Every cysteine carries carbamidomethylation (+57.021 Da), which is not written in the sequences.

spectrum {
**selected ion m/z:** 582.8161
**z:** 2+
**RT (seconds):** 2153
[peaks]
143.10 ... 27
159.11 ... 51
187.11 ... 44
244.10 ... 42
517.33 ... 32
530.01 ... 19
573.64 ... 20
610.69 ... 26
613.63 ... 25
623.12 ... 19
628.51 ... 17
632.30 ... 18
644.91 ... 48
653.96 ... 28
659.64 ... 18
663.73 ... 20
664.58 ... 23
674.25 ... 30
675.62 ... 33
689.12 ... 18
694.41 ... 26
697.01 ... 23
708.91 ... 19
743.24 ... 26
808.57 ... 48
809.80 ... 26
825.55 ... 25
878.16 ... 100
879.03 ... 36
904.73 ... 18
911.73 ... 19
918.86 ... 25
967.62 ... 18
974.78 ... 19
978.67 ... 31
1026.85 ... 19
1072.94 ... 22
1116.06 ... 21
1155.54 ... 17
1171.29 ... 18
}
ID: DAGLNISYALK
ID confidence: probable
PTMs: none
Chemical formula: C52H85N13O17
Mass error: -0.9 ppm
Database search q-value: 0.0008
Protein match: Ketol-acid reductoisomerase (NADP(+)) (ilvC, P57655)
Neutral mass: 1163.618 Da
Residues the ladder does not order: D1-A2, I6-K11
Peaks accounted for: y6 at 694.41, y7 at 808.57, y9 at 978.67, b2 at 187.11, b3 at 244.10, a2 at 159.11

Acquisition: The analysed material came from Buchnera aphidicola str. APS (Acyrthosiphon pisum). Tests a procedure to isolate flagellum basal body complexes from the membrane of the aphid endosymbiont Buchnera aphidicola. Samples were taken at five successive purification steps (lysate, pH 10, first spin, third spin, final pellet) and analysed by proteomics to follow the enrichment of flagellum-related proteins. Sample details: strain: APS (symbiont of Acyrthosiphon pisum); material: Buchnera cells isolated from pea aphids; host: Acyrthosiphon pisum line LSR1, 4th instar. Digestion was done with trypsin. Analysis was carried out on Orbitrap Fusion. The fragment scans are low resolution (about ±0.5 m/z).